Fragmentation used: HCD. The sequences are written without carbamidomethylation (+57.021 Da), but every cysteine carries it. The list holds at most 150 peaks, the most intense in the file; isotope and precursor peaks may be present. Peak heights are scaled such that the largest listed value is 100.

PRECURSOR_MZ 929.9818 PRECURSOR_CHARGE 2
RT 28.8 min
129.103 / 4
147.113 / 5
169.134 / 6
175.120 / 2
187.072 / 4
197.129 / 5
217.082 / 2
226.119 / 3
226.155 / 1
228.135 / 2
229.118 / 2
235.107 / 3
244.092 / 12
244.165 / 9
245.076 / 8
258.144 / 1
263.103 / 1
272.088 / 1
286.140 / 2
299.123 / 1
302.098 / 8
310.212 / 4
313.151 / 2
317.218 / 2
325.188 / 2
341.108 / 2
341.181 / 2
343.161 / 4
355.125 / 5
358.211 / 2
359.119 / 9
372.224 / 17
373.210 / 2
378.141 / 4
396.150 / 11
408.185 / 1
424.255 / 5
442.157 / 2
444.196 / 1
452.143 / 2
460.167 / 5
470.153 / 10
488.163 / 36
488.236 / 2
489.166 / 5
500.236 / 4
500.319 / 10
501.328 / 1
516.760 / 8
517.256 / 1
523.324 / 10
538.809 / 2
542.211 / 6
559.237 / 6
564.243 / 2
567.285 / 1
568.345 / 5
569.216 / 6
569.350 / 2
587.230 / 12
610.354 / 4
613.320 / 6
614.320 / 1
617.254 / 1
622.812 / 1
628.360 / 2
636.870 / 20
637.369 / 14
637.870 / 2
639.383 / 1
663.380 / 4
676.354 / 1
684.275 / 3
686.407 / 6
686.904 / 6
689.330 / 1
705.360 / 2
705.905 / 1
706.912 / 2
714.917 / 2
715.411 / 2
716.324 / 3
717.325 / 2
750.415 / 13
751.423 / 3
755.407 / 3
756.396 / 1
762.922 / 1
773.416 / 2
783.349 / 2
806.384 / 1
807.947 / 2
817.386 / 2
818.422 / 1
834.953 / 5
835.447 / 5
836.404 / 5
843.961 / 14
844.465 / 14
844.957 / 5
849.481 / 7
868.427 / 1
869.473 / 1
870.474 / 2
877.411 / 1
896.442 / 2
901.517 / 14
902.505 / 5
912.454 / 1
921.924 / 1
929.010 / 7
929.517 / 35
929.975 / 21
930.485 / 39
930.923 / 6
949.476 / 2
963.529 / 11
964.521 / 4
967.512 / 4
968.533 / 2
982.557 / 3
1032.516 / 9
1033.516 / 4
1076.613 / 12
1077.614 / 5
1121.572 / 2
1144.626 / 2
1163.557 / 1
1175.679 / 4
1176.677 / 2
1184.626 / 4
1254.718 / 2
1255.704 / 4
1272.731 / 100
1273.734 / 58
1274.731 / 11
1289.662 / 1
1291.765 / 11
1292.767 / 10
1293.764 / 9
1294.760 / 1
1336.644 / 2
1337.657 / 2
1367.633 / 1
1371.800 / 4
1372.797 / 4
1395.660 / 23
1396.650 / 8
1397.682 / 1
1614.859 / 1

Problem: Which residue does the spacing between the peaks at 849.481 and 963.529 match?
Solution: A gap of 114.048 fits asparagine (N), residue mass 114.043.

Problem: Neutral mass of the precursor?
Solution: It is 1857.949 Da, since (m/z − 1.00728) × 2 gives that value.

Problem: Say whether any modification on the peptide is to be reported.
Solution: No modification to report.

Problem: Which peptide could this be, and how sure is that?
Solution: DEGGEVPVLNVSYKPQK (confidence 0.99)

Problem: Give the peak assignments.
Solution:
129.10,y1-H2O
147.11,y1
169.13,int. VP-CO
187.07,int. EG
197.13,int. VP
217.08,a2
226.12,int. PQ
226.16,int. KP
228.14,int. LN
229.12,int. EV
244.09,int. EGG
245.08,b2
258.14,y2-NH3
286.14,int. GEV
302.10,b3
310.21,int. PVL
341.11,b4-H2O
343.16,int. GGEV
359.12,b4
372.22,y3
424.26,int. PVLN
460.17,a5
470.15,b5-H2O
488.16,b5
489.17,b5 iso1
500.32,y4
501.33,y4 iso1
523.32,int. PVLNV
538.81,y9^2
559.24,a6
569.22,b6-H2O
587.23,b6
610.35,int. PVLNVS
628.36,y11-NH3^2
636.87,y11^2
637.37,y11^2 iso1
637.87,y11^2 iso2
663.38,y5
684.28,b7
686.41,y12^2
686.90,y12^2 iso1
750.42,y6
751.42,y6 iso1
783.35,b8
807.95,y15^2
849.48,y7
896.44,b9
929.98,p^2
963.53,y8
1076.61,y9
1077.61,y9 iso1
1175.68,y10
1176.68,y10 iso1
1254.72,y11-H2O
1255.70,y11-NH3
1272.73,y11
1273.73,y11 iso1
1274.73,y11 iso2
1371.80,y12
1372.80,y12 iso1